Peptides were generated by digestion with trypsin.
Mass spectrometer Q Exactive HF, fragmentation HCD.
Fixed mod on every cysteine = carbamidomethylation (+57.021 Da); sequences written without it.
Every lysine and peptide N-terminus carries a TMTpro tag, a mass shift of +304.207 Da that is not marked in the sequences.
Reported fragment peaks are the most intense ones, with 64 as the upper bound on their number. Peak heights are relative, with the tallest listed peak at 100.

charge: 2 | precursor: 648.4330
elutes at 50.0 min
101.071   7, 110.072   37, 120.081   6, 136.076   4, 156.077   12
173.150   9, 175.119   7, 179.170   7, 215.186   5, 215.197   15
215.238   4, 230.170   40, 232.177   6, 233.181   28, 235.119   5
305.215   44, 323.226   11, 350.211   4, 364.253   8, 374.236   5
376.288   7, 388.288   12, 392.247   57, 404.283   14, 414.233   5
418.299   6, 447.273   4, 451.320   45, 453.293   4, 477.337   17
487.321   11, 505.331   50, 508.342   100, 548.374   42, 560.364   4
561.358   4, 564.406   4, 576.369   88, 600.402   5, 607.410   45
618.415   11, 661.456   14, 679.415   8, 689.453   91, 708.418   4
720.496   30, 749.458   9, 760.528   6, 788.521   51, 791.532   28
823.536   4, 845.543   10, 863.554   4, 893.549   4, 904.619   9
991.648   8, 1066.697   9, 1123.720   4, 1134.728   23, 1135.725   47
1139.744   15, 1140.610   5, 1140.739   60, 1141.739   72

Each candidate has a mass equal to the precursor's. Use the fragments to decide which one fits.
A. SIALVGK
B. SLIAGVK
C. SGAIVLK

A fits best. A count of matched b and y ions gives 12 for A, 9 for B and 5 for C.

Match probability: 99%
Fragment assignments:
451.320	y1
508.342	y2
607.410	y3
720.496	y4
791.532	y5
904.619	y6
392.247	b1
505.331	b2
576.369	b3
689.453	b4
788.521	b5
845.543	b6
487.321	b2-18
364.253	a1
477.337	a2
548.374	a3
661.456	a4
760.528	a5
305.215	cleaved tag